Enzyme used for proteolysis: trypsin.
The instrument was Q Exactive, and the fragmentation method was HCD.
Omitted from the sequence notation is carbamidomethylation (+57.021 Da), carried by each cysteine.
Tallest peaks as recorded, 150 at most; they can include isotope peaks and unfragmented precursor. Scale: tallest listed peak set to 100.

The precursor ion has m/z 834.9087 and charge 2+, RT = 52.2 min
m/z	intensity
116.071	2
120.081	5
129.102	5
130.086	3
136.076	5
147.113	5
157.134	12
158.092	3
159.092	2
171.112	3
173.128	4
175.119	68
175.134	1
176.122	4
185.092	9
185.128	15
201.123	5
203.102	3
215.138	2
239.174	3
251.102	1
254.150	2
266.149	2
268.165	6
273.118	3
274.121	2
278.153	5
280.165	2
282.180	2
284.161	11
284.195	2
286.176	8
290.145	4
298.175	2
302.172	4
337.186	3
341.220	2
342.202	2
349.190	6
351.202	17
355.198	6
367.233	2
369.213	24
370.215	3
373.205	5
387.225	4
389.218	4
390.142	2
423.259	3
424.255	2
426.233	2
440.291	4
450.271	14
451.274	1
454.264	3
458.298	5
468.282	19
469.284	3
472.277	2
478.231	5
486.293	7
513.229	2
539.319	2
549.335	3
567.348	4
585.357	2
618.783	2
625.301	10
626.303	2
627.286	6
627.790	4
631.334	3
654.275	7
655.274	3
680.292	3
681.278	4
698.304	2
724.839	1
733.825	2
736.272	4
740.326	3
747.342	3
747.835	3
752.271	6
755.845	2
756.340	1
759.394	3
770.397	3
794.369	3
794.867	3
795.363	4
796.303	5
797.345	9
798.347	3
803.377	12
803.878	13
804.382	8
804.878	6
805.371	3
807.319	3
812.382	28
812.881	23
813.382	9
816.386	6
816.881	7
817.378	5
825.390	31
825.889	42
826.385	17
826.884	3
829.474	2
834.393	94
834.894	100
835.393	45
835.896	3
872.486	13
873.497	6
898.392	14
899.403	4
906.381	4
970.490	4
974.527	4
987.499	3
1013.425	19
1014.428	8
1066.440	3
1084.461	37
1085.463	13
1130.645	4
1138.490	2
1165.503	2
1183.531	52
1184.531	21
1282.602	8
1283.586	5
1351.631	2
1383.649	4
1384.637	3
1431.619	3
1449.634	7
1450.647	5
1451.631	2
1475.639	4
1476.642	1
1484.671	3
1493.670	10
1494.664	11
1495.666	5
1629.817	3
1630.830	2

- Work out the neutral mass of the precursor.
  Taking the proton mass 1.00728 off the m/z and then multiplying by 2 gives 1667.803 Da.

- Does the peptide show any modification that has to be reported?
  None.

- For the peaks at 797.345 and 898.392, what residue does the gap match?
  The gap amounts to 101.047; the matching residue is threonine (T) at residue mass 101.048.

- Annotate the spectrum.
  147.11 = y1 | 278.15 = y2 | 349.19 = y3 | 478.23 = y4 | 625.30 = y5 | 740.33 = y6 | 797.35 = y7 | 898.39 = y8 | 1013.43 = y9 | 1084.46 = y10 | 1183.53 = y11 | 1282.60 = y12 | 1383.65 = y13 | 1484.67 = y14 | 185.13 = b2 | 286.18 = b3 | 387.23 = b4 | 486.29 = b5 | 585.36 = b6 | 872.49 = b9 | 129.10 = y1-H2O | 130.09 = y1-NH3 | 1066.44 = y10-H2O | 1165.50 = y11-H2O | 268.17 = b3-H2O | 369.21 = b4-H2O | 468.28 = b5-H2O | 567.35 = b6-H2O | 157.13 = a2 | 458.30 = a5 | 284.16 = internal TTV-H2O | 302.17 = internal TTV | 120.08 = imm F | 370.22 = b4-H2O M+1 | 469.28 = b5-H2O M+1 | 626.30 = y5 M+1 | 798.35 = y7 M+1 | 873.50 = b9 M+1 | 899.40 = y8 M+1 | 1014.43 = y9 M+1 | 1085.46 = y10 M+1 | 1184.53 = y11 M+1

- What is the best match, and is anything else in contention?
  ALTTVVADTGDFEAMK - 99%